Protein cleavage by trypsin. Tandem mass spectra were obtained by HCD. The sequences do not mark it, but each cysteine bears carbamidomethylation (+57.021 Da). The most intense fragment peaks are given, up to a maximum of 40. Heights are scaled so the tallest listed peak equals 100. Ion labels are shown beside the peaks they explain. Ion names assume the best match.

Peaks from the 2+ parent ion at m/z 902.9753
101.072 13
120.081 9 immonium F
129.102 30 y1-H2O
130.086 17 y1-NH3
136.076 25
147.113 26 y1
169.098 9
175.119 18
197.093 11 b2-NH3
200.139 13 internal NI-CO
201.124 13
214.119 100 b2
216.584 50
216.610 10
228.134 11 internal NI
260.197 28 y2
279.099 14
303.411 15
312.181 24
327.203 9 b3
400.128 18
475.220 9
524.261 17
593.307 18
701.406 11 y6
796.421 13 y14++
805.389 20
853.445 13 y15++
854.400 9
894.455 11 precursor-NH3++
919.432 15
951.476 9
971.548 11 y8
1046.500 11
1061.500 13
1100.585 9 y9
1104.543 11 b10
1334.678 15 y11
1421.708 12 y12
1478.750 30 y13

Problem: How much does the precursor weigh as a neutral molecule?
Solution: Neutral mass = 2 × (m/z − 1.00728) = 1803.936 Da.

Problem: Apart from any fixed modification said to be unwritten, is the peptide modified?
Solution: Modifications to report: none.

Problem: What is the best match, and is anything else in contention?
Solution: VNIGSSFENRPMNVLK
Confidence in the match: 99%

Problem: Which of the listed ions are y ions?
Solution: y1, y2, y6, y8, y9, y11, y12, y13, y14 and y15.

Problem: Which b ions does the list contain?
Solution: b2, b3 and b10.